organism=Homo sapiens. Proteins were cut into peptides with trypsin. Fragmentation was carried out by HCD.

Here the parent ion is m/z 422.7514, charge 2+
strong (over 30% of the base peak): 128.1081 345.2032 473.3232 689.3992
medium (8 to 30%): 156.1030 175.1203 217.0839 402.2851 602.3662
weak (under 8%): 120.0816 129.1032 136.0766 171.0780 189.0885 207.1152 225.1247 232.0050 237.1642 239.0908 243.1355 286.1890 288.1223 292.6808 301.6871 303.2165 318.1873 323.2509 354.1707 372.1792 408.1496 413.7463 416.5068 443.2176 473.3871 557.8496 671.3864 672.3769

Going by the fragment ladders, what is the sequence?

The 2+ precursor at m/z 422.7514 corresponds to a neutral mass of 843.488 Da.

From the C-terminus, the y series, with water plus one proton (19.018) as its origin:
y1 175.1203: +156.1025 = R
y2 303.2165: +128.0962 = K
y3 402.2851: +99.0686 = V
y4 473.3232: +71.0381 = A
y5 602.3662: +129.0430 = E
y6 689.3992: +87.0330 = S
Last y ion to whole peptide (MH+): 155.10 = L/I with the terminal +42.01

From the N-terminus, the b series, with one proton (1.007) as its origin:
b1 156.1030: +155.0957 = L/I with the terminal +42.01
b2 243.1355: +87.0325 = S
b3 372.1792: +129.0437 = E
b4 443.2176: +71.0384 = A
Delta (MH+ - H2O - last b): 383.27 = a gap that this step does not resolve

The matched sequence, (+42.01)-ISEAVKR, has a theoretical mass of 843.481 Da. The steps do not tell L from I, so the letters chosen there are not shown by the ladders.

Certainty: firm, 99%
Fragment assignments: 175.1203 (y1+) | 303.2165 (y2+) | 402.2851 (y3+) | 473.3232 (y4+) | 237.1642 (y4++) | 602.3662 (y5+) | 301.6871 (y5++) | 689.3992 (y6+) | 345.2032 (y6++) | 156.1030 (b1+) | 243.1355 (b2+) | 372.1792 (b3+) | 443.2176 (b4+) | 286.1890 (y2-NH3+) | 292.6808 (y5-H2O++) | 671.3864 (y6-H2O+) | 672.3769 (y6-NH3+) | 225.1247 (b2-H2O+) | 354.1707 (b3-H2O+) | 128.1081 (a1+) | 413.7463 (precursor-H2O++) | 189.0885 (SE-CO internal) | 217.0839 (SE internal) | 288.1223 (SEA internal)